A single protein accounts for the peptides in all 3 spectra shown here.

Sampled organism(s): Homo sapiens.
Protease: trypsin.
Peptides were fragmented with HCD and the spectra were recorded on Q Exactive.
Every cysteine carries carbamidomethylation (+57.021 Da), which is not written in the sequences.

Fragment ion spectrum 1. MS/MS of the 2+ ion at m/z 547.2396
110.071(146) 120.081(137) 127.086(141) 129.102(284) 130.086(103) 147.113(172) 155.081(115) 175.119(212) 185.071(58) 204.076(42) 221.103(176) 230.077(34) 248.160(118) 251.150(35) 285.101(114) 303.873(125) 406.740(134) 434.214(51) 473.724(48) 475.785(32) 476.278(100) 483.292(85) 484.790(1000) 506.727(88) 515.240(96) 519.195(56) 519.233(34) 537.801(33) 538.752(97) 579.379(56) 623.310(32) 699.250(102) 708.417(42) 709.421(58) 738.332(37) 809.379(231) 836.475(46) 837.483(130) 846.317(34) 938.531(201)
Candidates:
1) M(ox)HADNNFTK - 0.99
Fragment assignments:
147.113,y1
248.160,y2
623.310,y5
738.332,y6
809.379,y7
473.724,y8^2+
285.101,b2
699.250,b6
846.317,b7
129.102,y1-18
130.086,y1-17
221.103,b2-64
515.240,prec-64^2+
110.071,imm. H
120.081,imm. F

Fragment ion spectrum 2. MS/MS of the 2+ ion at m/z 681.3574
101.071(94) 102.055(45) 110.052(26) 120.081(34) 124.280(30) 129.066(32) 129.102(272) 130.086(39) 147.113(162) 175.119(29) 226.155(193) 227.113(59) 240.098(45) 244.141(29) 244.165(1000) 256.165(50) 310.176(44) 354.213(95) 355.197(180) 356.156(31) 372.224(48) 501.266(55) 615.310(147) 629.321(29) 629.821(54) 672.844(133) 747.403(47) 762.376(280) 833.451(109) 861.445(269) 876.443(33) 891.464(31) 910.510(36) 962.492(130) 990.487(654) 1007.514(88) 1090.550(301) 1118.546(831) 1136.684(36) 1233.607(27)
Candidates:
1) SRELEFVEQPK - 0.99
Fragment assignments:
147.113,y1
244.165,y2
372.224,y3
501.266,y4
747.403,y6
876.443,y7
244.141,b2
615.310,b5
762.376,b6
861.445,b7
990.487,b8
1118.546,b9
129.102,y1-18
130.086,y1-17
226.155,y2-18
354.213,y3-18
355.197,y3-17
629.321,y10-17^2+
227.113,b2-17
356.156,b3-17
833.451,a7
962.492,a8
1090.550,a9
672.844,prec-17^2+
101.071,imm. Q
102.055,imm. E
120.081,imm. F

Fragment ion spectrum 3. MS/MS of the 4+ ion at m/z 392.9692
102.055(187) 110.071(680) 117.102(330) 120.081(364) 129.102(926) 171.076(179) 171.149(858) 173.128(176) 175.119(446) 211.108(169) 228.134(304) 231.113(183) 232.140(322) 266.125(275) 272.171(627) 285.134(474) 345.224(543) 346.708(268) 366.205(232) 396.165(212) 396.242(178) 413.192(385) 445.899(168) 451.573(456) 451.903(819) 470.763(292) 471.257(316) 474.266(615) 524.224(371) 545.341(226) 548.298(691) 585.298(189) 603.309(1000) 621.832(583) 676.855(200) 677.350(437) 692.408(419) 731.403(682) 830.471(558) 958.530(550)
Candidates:
1) VVQFHQVKEELGR - 0.95
Fragment assignments:
175.119,y1
232.140,y2
345.224,y3
603.309,y5
731.403,y6
366.205,y6^2+
830.471,y7
958.530,y8
621.832,y10^2+
474.266,b4
548.298,b9^2+
585.298,y5-18
470.763,y8-18^2+
471.257,y8-17^2+
676.855,y11-18^2+
677.350,y11-17^2+
171.149,a2
228.134,VQ internal
266.125,HQ internal
285.134,FH internal
413.192,QFH internal
102.055,imm. E
110.071,imm. H
120.081,imm. F

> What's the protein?
Coiled-coil domain-containing protein 141 (CCDC141, Q6ZP82).